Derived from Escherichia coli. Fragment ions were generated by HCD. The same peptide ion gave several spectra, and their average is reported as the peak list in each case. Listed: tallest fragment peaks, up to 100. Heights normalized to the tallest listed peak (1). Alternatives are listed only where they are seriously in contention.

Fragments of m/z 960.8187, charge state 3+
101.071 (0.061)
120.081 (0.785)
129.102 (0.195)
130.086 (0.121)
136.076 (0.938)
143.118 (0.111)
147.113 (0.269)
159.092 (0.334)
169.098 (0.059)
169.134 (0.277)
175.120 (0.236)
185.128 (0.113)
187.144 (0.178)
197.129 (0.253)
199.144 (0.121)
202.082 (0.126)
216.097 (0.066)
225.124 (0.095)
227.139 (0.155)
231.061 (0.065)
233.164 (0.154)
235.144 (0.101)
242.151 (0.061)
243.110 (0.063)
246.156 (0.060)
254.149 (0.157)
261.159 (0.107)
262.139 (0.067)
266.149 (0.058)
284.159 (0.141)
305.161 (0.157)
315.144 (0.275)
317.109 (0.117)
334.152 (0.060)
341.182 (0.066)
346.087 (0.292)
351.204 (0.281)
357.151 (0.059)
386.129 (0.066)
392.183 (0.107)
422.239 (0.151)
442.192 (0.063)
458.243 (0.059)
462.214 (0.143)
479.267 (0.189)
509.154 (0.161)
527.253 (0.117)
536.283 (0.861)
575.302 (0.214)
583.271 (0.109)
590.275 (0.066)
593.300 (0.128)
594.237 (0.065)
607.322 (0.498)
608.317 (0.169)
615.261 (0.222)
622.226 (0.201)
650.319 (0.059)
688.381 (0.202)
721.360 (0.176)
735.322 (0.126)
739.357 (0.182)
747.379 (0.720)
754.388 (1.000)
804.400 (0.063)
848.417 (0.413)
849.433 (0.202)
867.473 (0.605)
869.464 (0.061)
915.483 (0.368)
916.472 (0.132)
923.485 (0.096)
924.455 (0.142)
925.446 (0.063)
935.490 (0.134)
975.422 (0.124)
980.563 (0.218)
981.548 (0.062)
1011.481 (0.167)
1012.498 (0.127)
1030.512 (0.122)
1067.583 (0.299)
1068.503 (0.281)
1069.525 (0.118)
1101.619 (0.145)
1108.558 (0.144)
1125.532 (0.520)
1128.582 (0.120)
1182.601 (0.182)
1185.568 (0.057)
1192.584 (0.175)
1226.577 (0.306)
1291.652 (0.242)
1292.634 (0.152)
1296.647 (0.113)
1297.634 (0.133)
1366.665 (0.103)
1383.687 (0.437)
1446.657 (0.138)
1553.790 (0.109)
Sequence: LAPVSSPDGVAGGFAGISN(+0.98)DSLIFAGGAGFK
Reliability: 0.99
Matched intensity: 37% | Protein match: N-acetylneuraminate epimerase (nanM, P39371) | Position in protein: 253-283
Peak assignments: 120.081 (imm. F) | 129.102 (y1-H2O+) | 130.086 (y1-NH3+) | 147.113 (y1+) | 185.128 (b2+) | 242.151 (internal AGI) | 243.110 (internal GGAG) | 266.149 (internal PVS-H2O) | 284.159 (internal PVS) | 351.204 (y3+) | 422.239 (y4+) | 479.267 (y5+) | 536.283 (y6+) | 583.271 (internal PVSSPD) | 607.322 (y7+) | 608.317 (y7+ isotope) | 754.388 (y8+) | 804.400 (y17-H2O++) | 867.473 (y9+) | 923.485 (b10+) | 980.563 (y10+) | 1067.583 (y11+) | 1108.558 (b13+) | 1182.601 (y12+) | 1297.634 (y13+) | 1366.665 (y14-H2O+) | 1383.687 (b16+)